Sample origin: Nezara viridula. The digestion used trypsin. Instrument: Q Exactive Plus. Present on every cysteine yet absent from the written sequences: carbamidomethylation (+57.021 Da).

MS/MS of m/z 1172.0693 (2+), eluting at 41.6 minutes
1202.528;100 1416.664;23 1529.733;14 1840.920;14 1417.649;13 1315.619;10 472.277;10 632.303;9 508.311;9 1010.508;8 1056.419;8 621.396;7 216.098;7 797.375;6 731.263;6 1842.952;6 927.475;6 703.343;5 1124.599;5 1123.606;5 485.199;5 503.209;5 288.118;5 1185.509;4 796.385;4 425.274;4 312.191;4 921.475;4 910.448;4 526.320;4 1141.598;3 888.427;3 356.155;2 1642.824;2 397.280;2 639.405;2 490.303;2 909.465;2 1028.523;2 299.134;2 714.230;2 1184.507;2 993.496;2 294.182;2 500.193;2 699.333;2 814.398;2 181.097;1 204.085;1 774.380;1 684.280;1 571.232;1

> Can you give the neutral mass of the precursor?
In daltons, 2342.124, from (m/z − 1.00728) × 2.

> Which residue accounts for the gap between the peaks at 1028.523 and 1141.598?
The observed gap, 113.075, agrees with the residue mass of leucine or isoleucine (L/I), 113.084.

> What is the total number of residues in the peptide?
It contains 22 residues.

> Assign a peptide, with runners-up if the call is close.
NTTGEPTLLTIPGCNAACPLDK
Confidence: 0.99

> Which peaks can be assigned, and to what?
y4 = 472.277, y5 +C = 632.303, y6 +A = 703.343, y7 +A = 774.380, y8 +N = 888.427, y11 +PGC = 1202.528, y12 +I = 1315.619, y13 +T = 1416.664, y14 +L = 1529.733, y15 +L = 1642.824, y17 +PT = 1840.920, b2 +NT = 216.098, b5 +TGE = 503.209, b8 +PTL = 814.398, b9 +L = 927.475, b10 +T = 1028.523, b11 +I = 1141.598, y11-H2O = 1184.507, y11-NH3 = 1185.509, b3-H2O = 299.134, b4-H2O = 356.155, b5-H2O = 485.199, b7-NH3 = 684.280, b8-H2O = 796.385, b8-NH3 = 797.375, b9-H2O = 909.465, b9-NH3 = 910.448, b10-H2O = 1010.508, b11-H2O = 1123.606, int TGE = 288.118, int PTL-H2O = 294.182, int PTL = 312.191, int PTLL = 425.274, int PGCNA = 500.193, int PTLLT = 526.320, int PGCNAA = 571.232, int PTLLTI = 639.405, b11-H2O M+1 = 1124.599